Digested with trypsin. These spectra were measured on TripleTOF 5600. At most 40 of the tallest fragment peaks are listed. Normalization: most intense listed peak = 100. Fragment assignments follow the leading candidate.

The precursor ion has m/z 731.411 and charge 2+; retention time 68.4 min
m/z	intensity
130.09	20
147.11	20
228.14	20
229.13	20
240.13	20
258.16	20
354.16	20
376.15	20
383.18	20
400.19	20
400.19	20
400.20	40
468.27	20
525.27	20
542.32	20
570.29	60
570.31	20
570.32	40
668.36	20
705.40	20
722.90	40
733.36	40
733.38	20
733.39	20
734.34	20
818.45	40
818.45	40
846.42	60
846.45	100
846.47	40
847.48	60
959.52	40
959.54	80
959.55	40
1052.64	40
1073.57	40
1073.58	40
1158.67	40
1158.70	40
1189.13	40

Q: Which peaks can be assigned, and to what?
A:
ion	m/z
y1-17	130.09
b3	400.19
b5	570.29
precursor-17(2+)	722.90
b6	733.36
a7	818.45
b7	846.45
b8	959.52
b9	1073.58

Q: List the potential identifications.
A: RQDGIYIINLEK [99%]

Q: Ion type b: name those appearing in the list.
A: b3, b5, b6, b7, b8 and b9.

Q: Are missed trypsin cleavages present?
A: Yes, 1; the enzyme did not cut after R1.

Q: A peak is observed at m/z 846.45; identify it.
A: What appears at m/z 846.45 is b7, namely the first 7 residues (RQDGIYI), charge 1+.